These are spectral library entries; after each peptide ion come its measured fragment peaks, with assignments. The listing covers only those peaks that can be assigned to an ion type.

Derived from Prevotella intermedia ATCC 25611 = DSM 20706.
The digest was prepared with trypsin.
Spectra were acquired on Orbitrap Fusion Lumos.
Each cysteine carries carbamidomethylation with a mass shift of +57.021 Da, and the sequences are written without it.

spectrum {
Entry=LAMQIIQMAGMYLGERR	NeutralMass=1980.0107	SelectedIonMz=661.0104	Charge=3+
157.133 , 22 a2
166.113 , 2 y2^2
175.119 , 5 y1
185.128 , 25 b2
203.084 , 3 internal AM
214.154 , 4 internal QI-28
242.150 , 9 internal QI
260.106 , 28 internal MQ
316.169 , 5 b3
331.143 , 10 internal AMQ
331.220 , 8 y2
355.234 , 4 internal QII
373.190 , 9 internal MQI
444.227 , 16 b4
491.250 , 3 y8^2
500.254 , 3 y4-17
526.769 , 7 y9^2
557.310 , 4 b5
592.287 , 16 y10^2
647.312 , 6 y11-18^2
647.808 , 11 y11-17^2
656.318 , 37 y11^2
712.859 , 100 y12^2
769.401 , 97 y13^2
776.408 , 2 y6-17
824.428 , 3 y14-18^2
824.917 , 27 y14-17^2
833.430 , 60 y14^2
898.950 , 62 y15^2
925.948 , 4 y16-17^2
934.469 , 39 y16^2
964.466 , 6 y8-17
981.488 , 4 y8
1035.499 , 7 y9-17
1166.543 , 7 y10-17
1294.601 , 3 y11-17
}
Assignment confidence: high, 99%

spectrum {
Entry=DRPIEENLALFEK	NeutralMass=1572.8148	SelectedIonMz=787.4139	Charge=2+
102.054 , 4 E immonium
120.080 , 58 F immonium
129.102 , 32 y1-18
130.086 , 25 y1-17
147.112 , 54 y1
233.164 , 6 internal LF-28
249.123 , 10 internal FE-28
255.109 , 36 b2-17
258.145 , 51 y2-18
261.159 , 8 internal LF
272.135 , 25 b2
276.155 , 47 y2
277.118 , 13 internal FE
423.224 , 61 y3
427.703 , 16 b7^2
482.272 , 6 b4
484.246 , 32 b8^2
511.253 , 5 b9-17^2
511.755 , 5 b9-17^2+i
519.764 , 20 b9^2
536.307 , 25 y4
576.304 , 5 b10^2
607.345 , 13 y5
611.314 , 11 b5
712.362 , 4 a6
729.901 , 27 y12^2
730.402 , 48 y12^2+i
740.357 , 15 b6
778.409 , 4 precursor-18^2
854.399 , 54 b7
939.488 , 15 a8
963.511 , 4 y8
967.483 , 26 b8
1010.525 , 19 a9
1021.494 , 4 b9-17
1038.520 , 100 b9
1092.554 , 5 y9
1123.608 , 43 a10
1134.579 , 4 b10-17
1151.603 , 75 b10
1152.606 , 80 b10+i
1270.676 , 20 a11
1271.679 , 21 a11+i
1298.671 , 28 b11
1299.674 , 34 b11+i
1302.691 , 15 y11
1303.693 , 18 y11+i
1399.718 , 11 a12
1400.721 , 15 a12+i
1427.713 , 19 b12
1428.716 , 31 b12+i
}
Assignment confidence: high, 99%

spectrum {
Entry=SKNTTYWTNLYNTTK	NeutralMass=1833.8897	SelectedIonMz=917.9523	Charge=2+
129.102 , 100 y1-18
130.086 , 9 y1-17
136.076 , 12 Y immonium
147.113 , 13 y1
198.123 , 15 b2-18
216.098 , 30 internal NT
216.134 , 59 b2
248.160 , 17 y2
278.113 , 7 internal YN
312.166 , 9 b3-18
330.177 , 21 b3
349.208 , 20 y3
413.214 , 8 b4-18
431.224 , 19 b4
445.240 , 7 y4-18
446.224 , 11 y4-17
463.251 , 55 y4
492.248 , 6 internal TNLY
514.261 , 10 b5-18
532.274 , 8 b5
608.306 , 6 y5-18
626.314 , 45 y5
677.327 , 9 b6-18
695.340 , 9 b6
739.400 , 21 y6
836.409 , 7 y7-17
853.441 , 33 y7
874.436 , 9 y14^2
881.411 , 11 b7
908.938 , 10 precursor-18^2
909.444 , 14 precursor-17^2
954.489 , 56 y8
1122.553 , 8 y9-18
1123.550 , 10 y9-17
1140.566 , 86 y9
1209.592 , 7 b10
1286.611 , 7 y10-17
1303.630 , 60 y10
1404.680 , 30 y11
1505.724 , 27 y12
1619.772 , 27 y13
}
Assignment confidence: high, 99%